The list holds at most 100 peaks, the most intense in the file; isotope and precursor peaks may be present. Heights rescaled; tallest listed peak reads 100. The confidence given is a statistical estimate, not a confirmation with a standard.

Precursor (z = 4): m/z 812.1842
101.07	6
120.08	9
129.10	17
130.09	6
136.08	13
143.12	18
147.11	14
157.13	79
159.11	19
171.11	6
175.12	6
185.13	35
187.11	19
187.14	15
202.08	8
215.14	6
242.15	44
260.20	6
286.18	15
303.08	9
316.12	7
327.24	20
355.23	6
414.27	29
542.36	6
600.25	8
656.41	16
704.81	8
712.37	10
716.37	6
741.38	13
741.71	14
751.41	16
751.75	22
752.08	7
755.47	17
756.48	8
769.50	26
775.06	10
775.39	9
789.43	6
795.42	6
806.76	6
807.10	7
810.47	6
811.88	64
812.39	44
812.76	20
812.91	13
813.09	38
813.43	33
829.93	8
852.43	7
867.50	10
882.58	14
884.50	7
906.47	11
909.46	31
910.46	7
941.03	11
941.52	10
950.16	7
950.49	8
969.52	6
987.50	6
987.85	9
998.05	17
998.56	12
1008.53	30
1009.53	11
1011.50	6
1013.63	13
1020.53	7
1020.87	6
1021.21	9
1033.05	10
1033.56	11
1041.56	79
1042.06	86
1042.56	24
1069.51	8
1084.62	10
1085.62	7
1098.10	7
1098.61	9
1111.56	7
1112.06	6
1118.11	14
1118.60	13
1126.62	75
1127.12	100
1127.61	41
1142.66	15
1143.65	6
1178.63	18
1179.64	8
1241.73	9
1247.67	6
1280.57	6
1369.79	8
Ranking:
1. SVVLMSHLGRPD(-18.01)GVPMPDKYSLEPVAVELK 25%
2. SVVLMS(-18.01)HLGRPDGVPMPDKYSLEPVAVELK 10%
Fragment assignments for the first candidate: 129.10 is y1-H2O | 130.09 is y1-NH3 | 136.08 is immonium Y | 147.11 is y1 | 159.11 is a2 | 187.11 is b2 | 260.20 is y2 | 286.18 is b3 | 755.47 is y7 | 756.48 is y7+i | 829.93 is b16²⁺ | 867.50 is y8-NH3 | 884.50 is y8 | 906.47 is b9-H2O | 987.50 is y27³⁺ | 1020.53 is y28³⁺ | 1020.87 is y28³⁺+i | 1084.62 is y10 | 1247.67 is y11

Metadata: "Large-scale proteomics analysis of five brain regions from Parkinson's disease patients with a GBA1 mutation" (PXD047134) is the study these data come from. Sample origin: Homo sapiens. Experimental condition: material: brain tissue; clinical group: idiopathic Parkinson's disease. Peptides were produced with trypsin as the protease. Acquisition: HCD on Q Exactive HF.